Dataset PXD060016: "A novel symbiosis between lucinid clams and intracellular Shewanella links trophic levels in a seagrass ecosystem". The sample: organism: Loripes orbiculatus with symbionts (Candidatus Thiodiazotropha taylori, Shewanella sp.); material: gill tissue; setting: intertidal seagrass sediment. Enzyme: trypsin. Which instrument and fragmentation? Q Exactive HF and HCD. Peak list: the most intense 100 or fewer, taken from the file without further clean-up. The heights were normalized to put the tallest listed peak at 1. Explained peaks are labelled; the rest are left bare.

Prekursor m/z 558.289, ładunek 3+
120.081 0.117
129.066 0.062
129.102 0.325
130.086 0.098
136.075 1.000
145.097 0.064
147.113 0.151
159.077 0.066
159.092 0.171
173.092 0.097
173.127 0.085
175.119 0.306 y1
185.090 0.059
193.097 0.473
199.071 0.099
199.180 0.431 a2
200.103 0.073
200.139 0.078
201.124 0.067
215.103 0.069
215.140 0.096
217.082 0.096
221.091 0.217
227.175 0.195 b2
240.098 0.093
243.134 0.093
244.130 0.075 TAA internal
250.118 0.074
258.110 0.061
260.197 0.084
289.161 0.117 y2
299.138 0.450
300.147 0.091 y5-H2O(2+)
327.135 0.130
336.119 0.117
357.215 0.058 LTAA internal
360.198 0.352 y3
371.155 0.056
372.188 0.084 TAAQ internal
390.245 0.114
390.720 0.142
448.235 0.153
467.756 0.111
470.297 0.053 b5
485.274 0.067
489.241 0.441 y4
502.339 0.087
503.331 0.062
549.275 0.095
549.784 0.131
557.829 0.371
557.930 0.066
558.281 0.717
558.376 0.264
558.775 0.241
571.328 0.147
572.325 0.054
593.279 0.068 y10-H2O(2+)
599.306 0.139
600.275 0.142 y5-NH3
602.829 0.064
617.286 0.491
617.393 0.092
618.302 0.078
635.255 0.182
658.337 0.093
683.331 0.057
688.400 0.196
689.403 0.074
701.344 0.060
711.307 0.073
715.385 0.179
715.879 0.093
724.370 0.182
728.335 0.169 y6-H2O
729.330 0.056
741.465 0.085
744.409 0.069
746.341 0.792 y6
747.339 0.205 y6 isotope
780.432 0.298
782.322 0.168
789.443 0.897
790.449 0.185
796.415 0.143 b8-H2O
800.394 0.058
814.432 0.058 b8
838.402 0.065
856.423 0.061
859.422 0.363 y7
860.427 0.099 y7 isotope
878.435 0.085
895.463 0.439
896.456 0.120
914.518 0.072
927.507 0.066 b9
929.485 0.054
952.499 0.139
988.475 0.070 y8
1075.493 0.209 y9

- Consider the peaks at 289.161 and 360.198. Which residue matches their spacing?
  Taking the difference yields 71.037, in agreement with alanine (A), residue mass 71.037.

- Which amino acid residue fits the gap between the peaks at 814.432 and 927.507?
  It works out to 113.075, which fits leucine or isoleucine (L/I) (residue mass 113.084).

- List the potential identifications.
  ILTAAQSEIEQEANR
Assignment confidence: confident
Other contenders: none close

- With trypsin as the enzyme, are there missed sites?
  Missed sites: 0.

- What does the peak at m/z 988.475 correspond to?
  m/z 988.475 = y8; the last 8 residues (EIEQEANR), charge 1+.